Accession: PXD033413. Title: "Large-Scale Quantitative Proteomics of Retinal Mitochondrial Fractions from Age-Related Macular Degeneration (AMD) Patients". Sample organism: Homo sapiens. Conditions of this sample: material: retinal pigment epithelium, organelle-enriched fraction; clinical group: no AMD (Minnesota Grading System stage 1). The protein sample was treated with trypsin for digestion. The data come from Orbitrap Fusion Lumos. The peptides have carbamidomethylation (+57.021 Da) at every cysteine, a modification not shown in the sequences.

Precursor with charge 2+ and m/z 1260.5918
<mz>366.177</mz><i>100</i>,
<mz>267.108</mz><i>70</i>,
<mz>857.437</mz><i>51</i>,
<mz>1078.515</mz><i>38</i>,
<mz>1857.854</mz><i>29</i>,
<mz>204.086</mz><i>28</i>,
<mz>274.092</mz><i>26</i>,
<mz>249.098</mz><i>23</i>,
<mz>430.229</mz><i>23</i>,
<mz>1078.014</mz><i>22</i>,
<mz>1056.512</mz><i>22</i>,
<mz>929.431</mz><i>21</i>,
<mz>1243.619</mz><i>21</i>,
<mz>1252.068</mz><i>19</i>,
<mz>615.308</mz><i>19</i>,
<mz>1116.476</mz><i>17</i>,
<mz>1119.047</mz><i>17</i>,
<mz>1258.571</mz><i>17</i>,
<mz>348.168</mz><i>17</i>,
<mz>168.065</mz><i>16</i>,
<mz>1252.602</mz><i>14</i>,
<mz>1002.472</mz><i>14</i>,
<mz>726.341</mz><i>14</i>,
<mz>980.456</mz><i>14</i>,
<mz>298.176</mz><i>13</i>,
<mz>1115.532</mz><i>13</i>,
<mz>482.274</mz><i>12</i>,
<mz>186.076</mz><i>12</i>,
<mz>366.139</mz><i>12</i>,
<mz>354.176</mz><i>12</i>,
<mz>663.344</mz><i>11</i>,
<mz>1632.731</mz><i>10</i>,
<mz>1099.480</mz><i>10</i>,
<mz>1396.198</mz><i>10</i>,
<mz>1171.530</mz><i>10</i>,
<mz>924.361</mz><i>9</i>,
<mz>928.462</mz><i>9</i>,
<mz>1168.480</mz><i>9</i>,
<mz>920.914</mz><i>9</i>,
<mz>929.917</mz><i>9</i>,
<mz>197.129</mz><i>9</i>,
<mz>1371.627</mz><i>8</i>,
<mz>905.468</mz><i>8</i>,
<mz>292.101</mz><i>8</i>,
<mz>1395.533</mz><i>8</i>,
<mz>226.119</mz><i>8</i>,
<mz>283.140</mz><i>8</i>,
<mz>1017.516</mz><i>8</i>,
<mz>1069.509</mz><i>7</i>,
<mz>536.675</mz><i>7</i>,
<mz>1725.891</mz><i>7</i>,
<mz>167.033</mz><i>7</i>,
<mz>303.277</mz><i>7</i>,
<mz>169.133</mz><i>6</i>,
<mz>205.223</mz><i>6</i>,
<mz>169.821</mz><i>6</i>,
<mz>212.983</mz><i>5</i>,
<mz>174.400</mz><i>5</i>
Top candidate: EHVPVTPQCTLSDQNAQGQGPEK (99%)
Modifications: only the fixed ones | Chemical formula: C104H166N32O39S | Precursor error: -0.8 ppm | Cleavages seen: 11 of 22 | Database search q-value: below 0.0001 | Source protein: Tyrosine-protein phosphatase non-receptor type 13 (PTPN13, Q12923) | Position in protein: 1459-1481 | Measured neutral mass: 2519.169 Da
Fragment annotation: 430.229 -> y4 | 615.308 -> y6 | 928.462 -> y9 | 1056.512 -> y10 | 1171.530 -> y11 | 1258.571 -> y12 | 1371.627 -> y13 | 1632.731 -> y15 | 1857.854 -> y17 | 929.431 -> y17 2+ | 1078.014 -> y20 2+ | 267.108 -> b2 | 366.177 -> b3 | 663.344 -> b6 | 726.341 -> y7-NH3 | 920.914 -> y17-NH3 2+ | 1069.509 -> y20-NH3 2+ | 1119.047 -> y21-NH3 2+ | 249.098 -> b2-H2O | 348.168 -> b3-H2O | 1252.068 -> p-NH3 2+ | 169.133 -> int. VP-CO | 197.129 -> int. VP | 226.119 -> int. PQ | 283.140 -> int. QGP | 298.176 -> int. PVT | 1078.515 -> y20 2+ 13C